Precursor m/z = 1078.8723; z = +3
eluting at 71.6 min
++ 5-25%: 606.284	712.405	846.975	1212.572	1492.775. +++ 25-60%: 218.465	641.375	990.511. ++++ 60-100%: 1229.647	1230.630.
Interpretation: ELAHC[+57.0215]DLC[+57.0215]LVVGTSSVVYPAAMFAPQVAAR picked at isotope +2 (uncertain)
Fragment assignments: 606.284 = b10²⁺, 641.375 = y6, 712.405 = y7, 990.511 = y9, 1229.647 = y12

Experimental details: The sample is from Homo sapiens. Nuclear fraction FLAG M2 IP, FLAG peptide elution, short SDS-PAGE gel, in-gel trypsin digestion, nanoAcquity C18 UPLC, Q Exactive data-dependent HCD acquisition. Digestion of the proteins employed trypsin. Instrument for these spectra: Q Exactive.